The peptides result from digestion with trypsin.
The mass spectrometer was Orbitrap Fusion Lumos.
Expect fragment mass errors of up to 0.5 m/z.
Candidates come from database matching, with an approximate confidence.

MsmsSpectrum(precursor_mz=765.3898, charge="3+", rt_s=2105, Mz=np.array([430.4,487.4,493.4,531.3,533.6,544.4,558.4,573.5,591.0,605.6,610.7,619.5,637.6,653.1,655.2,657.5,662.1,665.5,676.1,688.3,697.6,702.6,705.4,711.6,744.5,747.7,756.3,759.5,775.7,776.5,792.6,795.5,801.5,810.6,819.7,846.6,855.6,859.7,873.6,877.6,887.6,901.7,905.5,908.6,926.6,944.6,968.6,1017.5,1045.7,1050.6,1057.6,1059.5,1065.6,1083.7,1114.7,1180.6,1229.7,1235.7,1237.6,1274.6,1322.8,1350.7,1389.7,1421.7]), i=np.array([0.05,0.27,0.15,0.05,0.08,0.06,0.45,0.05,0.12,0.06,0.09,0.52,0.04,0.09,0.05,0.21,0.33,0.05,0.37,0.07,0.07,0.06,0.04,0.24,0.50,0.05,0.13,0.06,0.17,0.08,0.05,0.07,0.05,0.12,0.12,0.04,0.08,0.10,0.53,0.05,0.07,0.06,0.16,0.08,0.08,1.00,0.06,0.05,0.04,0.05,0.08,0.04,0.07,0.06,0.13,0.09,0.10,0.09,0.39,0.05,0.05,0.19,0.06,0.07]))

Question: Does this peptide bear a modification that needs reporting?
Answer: Yes. Mods: carbamidomethylation on C10.

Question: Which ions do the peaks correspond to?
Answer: 430.4 y4, 487.4 y5 +G, 558.4 y6 +A, 657.5 y7 +V, 744.5 y8 +S, 873.6 y9 +E, 944.6 y10 +A, 1057.6 y11 +I, 1114.7 y12 +G, 1229.7 y13 +D, 1389.7 y14 +C[Carbamidomethyl], 795.5 y16(2+) +SI, 901.7 y18(2+) +PD, 1083.7 y22(2+), 493.4 b5, 705.4 b7 +PD, 792.6 b8 +S, 905.5 b9 +I, 1065.6 b10 +C[Carbamidomethyl], 1180.6 b11 +D, 591.0 b11(2+), 1237.6 b12 +G, 619.5 b12(2+), 1350.7 b13 +I, 676.1 b13(2+), 1421.7 b14 +A, 711.6 b14(2+), 819.7 b16(2+) +ES, 968.6 b20(2+), 855.6 y9-H2O, 926.6 y10-H2O, 887.6 b9-H2O, 810.6 b16-H2O(2+), 877.6 a9, 610.7 b12-H2O(2+) or b12-NH3(2+)

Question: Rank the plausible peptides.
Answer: KGIGHPDSIC[Carbamidomethyl]DGIAESVAGALAR, probability 0.99

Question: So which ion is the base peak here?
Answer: The m/z 944.6 peak is y10, meaning the last 10 residues (AESVAGALAR), charge 1+.

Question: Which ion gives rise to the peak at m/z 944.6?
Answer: m/z: 944.6 | Ion: y10 | Description: the last 10 residues (AESVAGALAR), charge 1+

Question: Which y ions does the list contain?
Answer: y4, y5, y6, y7, y8, y9, y10, y11, y12, y13, y14, y16, y18 and y22.